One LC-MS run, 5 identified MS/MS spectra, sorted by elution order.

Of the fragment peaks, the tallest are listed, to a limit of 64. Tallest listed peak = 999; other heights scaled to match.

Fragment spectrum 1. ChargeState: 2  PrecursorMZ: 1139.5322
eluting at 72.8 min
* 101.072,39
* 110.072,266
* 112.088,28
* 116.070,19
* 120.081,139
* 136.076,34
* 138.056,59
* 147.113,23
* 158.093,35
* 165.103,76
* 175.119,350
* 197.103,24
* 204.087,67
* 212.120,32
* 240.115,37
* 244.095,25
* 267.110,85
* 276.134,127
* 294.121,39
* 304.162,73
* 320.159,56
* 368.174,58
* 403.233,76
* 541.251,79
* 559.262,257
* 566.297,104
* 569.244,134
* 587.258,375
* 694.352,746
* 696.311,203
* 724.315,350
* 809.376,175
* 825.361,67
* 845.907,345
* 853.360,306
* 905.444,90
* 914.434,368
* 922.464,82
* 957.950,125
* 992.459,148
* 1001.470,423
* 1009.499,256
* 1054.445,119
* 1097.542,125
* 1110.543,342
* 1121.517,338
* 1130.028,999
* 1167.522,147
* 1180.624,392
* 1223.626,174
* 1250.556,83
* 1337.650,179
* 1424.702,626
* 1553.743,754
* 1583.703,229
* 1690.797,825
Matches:
#1 FQSSHHESNLTSLDQYVER selected as M+1 (confidence 0.99)
Modifications: none | Formula: C97H145N29O35 | Cleavages seen: 16 of 18 | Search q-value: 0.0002
Peak assignments:
* 101.072,39 = immonium Q
* 110.072,266 = immonium H
* 112.088,28 = immonium R-NH3
* 116.070,19 = unknown
* 120.081,139 = immonium F
* 136.076,34 = immonium Y
* 138.056,59 = unknown
* 147.113,23 = unknown
* 158.093,35 = y1-NH3
* 165.103,76 = unknown
* 175.119,350 = y1
* 197.103,24 = unknown
* 204.087,67 = unknown
* 212.120,32 = unknown
* 240.115,37 = unknown
* 244.095,25 = DQ internal
* 267.110,85 = HE internal
* 276.134,127 = b2
* 294.121,39 = unknown
* 304.162,73 = y2
* 320.159,56 = unknown
* 368.174,58 = unknown
* 403.233,76 = y3
* 541.251,79 = unknown
* 559.262,257 = a5
* 566.297,104 = y4
* 569.244,134 = b5-H2O
* 587.258,375 = b5
* 694.352,746 = y5
* 696.311,203 = unknown
* 724.315,350 = b6
* 809.376,175 = y6
* 825.361,67 = a7
* 845.907,345 = y14++
* 853.360,306 = b7
* 905.444,90 = y7-NH3
* 914.434,368 = y15++
* 922.464,82 = y7
* 957.950,125 = y16++
* 992.459,148 = y8-NH3
* 1001.470,423 = y17++
* 1009.499,256 = y8
* 1054.445,119 = b9
* 1097.542,125 = unknown
* 1110.543,342 = y9
* 1121.517,338 = unknown
* 1130.028,999 = p-H2O++
* 1167.522,147 = b10
* 1180.624,392 = unknown
* 1223.626,174 = y10
* 1250.556,83 = b11-H2O
* 1337.650,179 = unknown
* 1424.702,626 = y12
* 1553.743,754 = y13
* 1583.703,229 = b14
* 1690.797,825 = y14

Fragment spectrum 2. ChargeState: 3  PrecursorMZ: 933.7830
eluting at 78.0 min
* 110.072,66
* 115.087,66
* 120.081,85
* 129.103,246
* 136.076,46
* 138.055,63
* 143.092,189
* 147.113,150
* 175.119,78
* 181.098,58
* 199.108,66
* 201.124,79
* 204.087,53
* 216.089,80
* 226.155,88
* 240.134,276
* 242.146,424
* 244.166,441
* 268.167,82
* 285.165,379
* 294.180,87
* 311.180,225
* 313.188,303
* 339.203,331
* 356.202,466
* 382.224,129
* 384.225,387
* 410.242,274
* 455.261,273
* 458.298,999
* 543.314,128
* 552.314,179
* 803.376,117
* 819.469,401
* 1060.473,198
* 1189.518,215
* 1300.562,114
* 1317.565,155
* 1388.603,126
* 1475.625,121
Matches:
#1 AAVAAAPAAVAAADTTSAQEEQEAETEPK selected as M+1 (confidence 0.90)
Modifications: none | Formula: C116H188N32O48 | Cleavages seen: 13 of 28 | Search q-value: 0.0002 | Protein: Serine/arginine repetitive matrix protein 1 (SRRM1, Q5ZMJ9)
Peak assignments:
* 110.072,66 = unknown
* 115.087,66 = a2
* 120.081,85 = unknown
* 129.103,246 = y1-H2O
* 136.076,46 = unknown
* 138.055,63 = unknown
* 143.092,189 = unknown
* 147.113,150 = y1
* 175.119,78 = unknown
* 181.098,58 = unknown
* 199.108,66 = unknown
* 201.124,79 = unknown
* 204.087,53 = unknown
* 216.089,80 = unknown
* 226.155,88 = y2-H2O
* 240.134,276 = AAP internal
* 242.146,424 = b3
* 244.166,441 = y2
* 268.167,82 = unknown
* 285.165,379 = unknown
* 294.180,87 = unknown
* 311.180,225 = unknown
* 313.188,303 = b4
* 339.203,331 = PAAV internal
* 356.202,466 = unknown
* 382.224,129 = unknown
* 384.225,387 = b5
* 410.242,274 = PAAVA internal
* 455.261,273 = b6
* 458.298,999 = unknown
* 543.314,128 = unknown
* 552.314,179 = b7
* 803.376,117 = y7
* 819.469,401 = unknown
* 1060.473,198 = y9
* 1189.518,215 = y10
* 1300.562,114 = y11-NH3
* 1317.565,155 = y11
* 1388.603,126 = y12
* 1475.625,121 = y13

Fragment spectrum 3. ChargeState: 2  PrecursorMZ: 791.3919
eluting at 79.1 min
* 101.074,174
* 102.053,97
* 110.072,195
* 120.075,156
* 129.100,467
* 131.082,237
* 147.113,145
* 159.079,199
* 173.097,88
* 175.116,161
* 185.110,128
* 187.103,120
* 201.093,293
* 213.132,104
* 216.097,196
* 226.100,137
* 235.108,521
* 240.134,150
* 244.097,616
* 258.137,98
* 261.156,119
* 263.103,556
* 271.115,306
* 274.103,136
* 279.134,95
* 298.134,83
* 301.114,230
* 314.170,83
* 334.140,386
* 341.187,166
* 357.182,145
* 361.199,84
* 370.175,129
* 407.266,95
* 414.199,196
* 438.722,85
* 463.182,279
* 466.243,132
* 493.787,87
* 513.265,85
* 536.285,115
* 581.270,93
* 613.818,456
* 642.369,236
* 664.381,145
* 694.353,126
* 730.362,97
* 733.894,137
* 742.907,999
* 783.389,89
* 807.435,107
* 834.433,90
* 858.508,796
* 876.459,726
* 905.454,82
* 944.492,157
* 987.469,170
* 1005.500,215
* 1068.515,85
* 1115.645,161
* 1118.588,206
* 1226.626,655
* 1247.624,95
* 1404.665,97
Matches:
#1 DFAELEPDKFQNK selected as M+1 (confidence 0.90)
Modifications: none | Formula: C71H105N17O24 | Cleavages seen: 9 of 12 | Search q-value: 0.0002
Peak assignments:
* 101.074,174 = unknown
* 102.053,97 = unknown
* 110.072,195 = unknown
* 120.075,156 = unknown
* 129.100,467 = unknown
* 131.082,237 = unknown
* 147.113,145 = y1
* 159.079,199 = unknown
* 173.097,88 = unknown
* 175.116,161 = unknown
* 185.110,128 = unknown
* 187.103,120 = unknown
* 201.093,293 = unknown
* 213.132,104 = unknown
* 216.097,196 = unknown
* 226.100,137 = unknown
* 235.108,521 = a2
* 240.134,150 = unknown
* 244.097,616 = unknown
* 258.137,98 = unknown
* 261.156,119 = y2
* 263.103,556 = b2
* 271.115,306 = unknown
* 274.103,136 = unknown
* 279.134,95 = unknown
* 298.134,83 = unknown
* 301.114,230 = unknown
* 314.170,83 = AEL internal
* 334.140,386 = b3
* 341.187,166 = unknown
* 357.182,145 = unknown
* 361.199,84 = unknown
* 370.175,129 = unknown
* 407.266,95 = unknown
* 414.199,196 = unknown
* 438.722,85 = unknown
* 463.182,279 = b4
* 466.243,132 = unknown
* 493.787,87 = unknown
* 513.265,85 = unknown
* 536.285,115 = y4
* 581.270,93 = unknown
* 613.818,456 = unknown
* 642.369,236 = unknown
* 664.381,145 = y5
* 694.353,126 = unknown
* 730.362,97 = unknown
* 733.894,137 = unknown
* 742.907,999 = unknown
* 783.389,89 = unknown
* 807.435,107 = unknown
* 834.433,90 = unknown
* 858.508,796 = unknown
* 876.459,726 = y7
* 905.454,82 = unknown
* 944.492,157 = unknown
* 987.469,170 = unknown
* 1005.500,215 = y8
* 1068.515,85 = unknown
* 1115.645,161 = unknown
* 1118.588,206 = y9
* 1226.626,655 = unknown
* 1247.624,95 = y10
* 1404.665,97 = unknown

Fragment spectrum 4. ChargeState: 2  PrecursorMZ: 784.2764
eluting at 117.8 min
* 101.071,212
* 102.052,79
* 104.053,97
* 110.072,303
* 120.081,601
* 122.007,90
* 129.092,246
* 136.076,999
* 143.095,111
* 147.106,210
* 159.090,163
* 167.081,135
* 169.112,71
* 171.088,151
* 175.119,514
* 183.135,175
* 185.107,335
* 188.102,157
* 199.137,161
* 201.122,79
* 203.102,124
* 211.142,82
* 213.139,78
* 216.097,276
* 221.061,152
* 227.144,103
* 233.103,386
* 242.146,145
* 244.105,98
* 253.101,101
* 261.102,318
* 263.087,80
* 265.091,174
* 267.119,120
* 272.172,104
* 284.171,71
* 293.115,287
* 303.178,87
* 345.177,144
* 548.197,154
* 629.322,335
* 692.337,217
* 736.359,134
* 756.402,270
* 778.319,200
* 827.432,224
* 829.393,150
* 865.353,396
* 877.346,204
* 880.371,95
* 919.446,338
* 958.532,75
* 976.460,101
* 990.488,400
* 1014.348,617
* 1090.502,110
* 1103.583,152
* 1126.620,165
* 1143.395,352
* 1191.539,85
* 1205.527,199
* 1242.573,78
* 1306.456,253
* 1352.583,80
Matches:
#1 EMYEC[Methylthio]SC[Methylthio]PELDR selected as M+1 (confidence 0.99)
Modifications: methylthio (MMTS) blocking on C5 and methylthio (MMTS) blocking on C7 | Formula: C61H95N15O23S5 | Cleavages seen: 7 of 11 | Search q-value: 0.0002
Peak assignments:
* 101.071,212 = unknown
* 102.052,79 = unknown
* 104.053,97 = immonium M
* 110.072,303 = unknown
* 120.081,601 = unknown
* 122.007,90 = unknown
* 129.092,246 = unknown
* 136.076,999 = immonium Y
* 143.095,111 = unknown
* 147.106,210 = unknown
* 159.090,163 = unknown
* 167.081,135 = unknown
* 169.112,71 = unknown
* 171.088,151 = unknown
* 175.119,514 = y1
* 183.135,175 = unknown
* 185.107,335 = unknown
* 188.102,157 = unknown
* 199.137,161 = unknown
* 201.122,79 = unknown
* 203.102,124 = unknown
* 211.142,82 = unknown
* 213.139,78 = unknown
* 216.097,276 = unknown
* 221.061,152 = unknown
* 227.144,103 = unknown
* 233.103,386 = unknown
* 242.146,145 = unknown
* 244.105,98 = unknown
* 253.101,101 = unknown
* 261.102,318 = unknown
* 263.087,80 = unknown
* 265.091,174 = unknown
* 267.119,120 = unknown
* 272.172,104 = unknown
* 284.171,71 = unknown
* 293.115,287 = unknown
* 303.178,87 = unknown
* 345.177,144 = unknown
* 548.197,154 = unknown
* 629.322,335 = y5
* 692.337,217 = unknown
* 736.359,134 = unknown
* 756.402,270 = unknown
* 778.319,200 = y6
* 827.432,224 = unknown
* 829.393,150 = unknown
* 865.353,396 = y7
* 877.346,204 = unknown
* 880.371,95 = unknown
* 919.446,338 = unknown
* 958.532,75 = unknown
* 976.460,101 = unknown
* 990.488,400 = unknown
* 1014.348,617 = y8
* 1090.502,110 = unknown
* 1103.583,152 = unknown
* 1126.620,165 = unknown
* 1143.395,352 = y9
* 1191.539,85 = unknown
* 1205.527,199 = unknown
* 1242.573,78 = unknown
* 1306.456,253 = y10
* 1352.583,80 = unknown

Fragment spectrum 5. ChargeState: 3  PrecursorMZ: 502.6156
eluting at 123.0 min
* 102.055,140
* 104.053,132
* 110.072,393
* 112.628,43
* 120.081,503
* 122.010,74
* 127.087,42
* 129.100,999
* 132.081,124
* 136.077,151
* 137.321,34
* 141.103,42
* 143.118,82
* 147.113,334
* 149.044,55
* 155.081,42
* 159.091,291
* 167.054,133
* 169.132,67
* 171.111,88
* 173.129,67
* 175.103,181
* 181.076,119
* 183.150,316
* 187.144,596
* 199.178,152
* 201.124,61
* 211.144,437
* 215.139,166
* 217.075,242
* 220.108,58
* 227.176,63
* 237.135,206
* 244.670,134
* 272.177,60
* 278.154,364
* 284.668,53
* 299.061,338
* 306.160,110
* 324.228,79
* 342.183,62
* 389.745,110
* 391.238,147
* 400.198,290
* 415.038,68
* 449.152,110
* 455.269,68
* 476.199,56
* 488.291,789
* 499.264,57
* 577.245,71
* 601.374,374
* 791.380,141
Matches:
#1 TLKPTC[Methylthio]TILPLMK selected as M+1 (confidence 0.99)
Modifications: methylthio (MMTS) blocking on C6 | Formula: C67H121N15O17S3 | Cleavages seen: 7 of 12 | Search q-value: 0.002 | Protein: Fatty acid synthase (FASN, P12276)
Peak assignments:
* 102.055,140 = unknown
* 104.053,132 = immonium M
* 110.072,393 = unknown
* 112.628,43 = unknown
* 120.081,503 = unknown
* 122.010,74 = unknown
* 127.087,42 = unknown
* 129.100,999 = unknown
* 132.081,124 = unknown
* 136.077,151 = unknown
* 137.321,34 = unknown
* 141.103,42 = unknown
* 143.118,82 = unknown
* 147.113,334 = y1
* 149.044,55 = unknown
* 155.081,42 = unknown
* 159.091,291 = unknown
* 167.054,133 = unknown
* 169.132,67 = unknown
* 171.111,88 = unknown
* 173.129,67 = unknown
* 175.103,181 = unknown
* 181.076,119 = unknown
* 183.150,316 = unknown
* 187.144,596 = a2
* 199.178,152 = unknown
* 201.124,61 = unknown
* 211.144,437 = unknown
* 215.139,166 = b2
* 217.075,242 = unknown
* 220.108,58 = unknown
* 227.176,63 = unknown
* 237.135,206 = unknown
* 244.670,134 = unknown
* 272.177,60 = unknown
* 278.154,364 = y2
* 284.668,53 = unknown
* 299.061,338 = unknown
* 306.160,110 = unknown
* 324.228,79 = ILP internal
* 342.183,62 = PLM internal
* 389.745,110 = unknown
* 391.238,147 = y3
* 400.198,290 = unknown
* 415.038,68 = unknown
* 449.152,110 = PTC[Methylthio]T internal
* 455.269,68 = LPLM internal
* 476.199,56 = KPTC[Methylthio] internal
* 488.291,789 = y4
* 499.264,57 = unknown
* 577.245,71 = unknown
* 601.374,374 = y5
* 791.380,141 = b7

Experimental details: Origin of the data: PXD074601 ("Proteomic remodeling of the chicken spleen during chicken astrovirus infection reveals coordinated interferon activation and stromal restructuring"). In terms of species, the sample is from Gallus gallus. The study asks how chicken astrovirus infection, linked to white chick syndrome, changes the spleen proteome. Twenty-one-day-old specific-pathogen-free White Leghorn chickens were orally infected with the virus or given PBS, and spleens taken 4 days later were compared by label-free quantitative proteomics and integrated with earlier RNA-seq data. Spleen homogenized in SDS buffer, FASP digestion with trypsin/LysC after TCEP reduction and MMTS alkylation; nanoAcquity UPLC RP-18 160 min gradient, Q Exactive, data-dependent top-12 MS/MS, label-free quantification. Sample conditions: strain: specific-pathogen-free White Leghorn; material: spleen; time: 4 days post-infection. Protease: trypsin. Instrument | Q Exactive.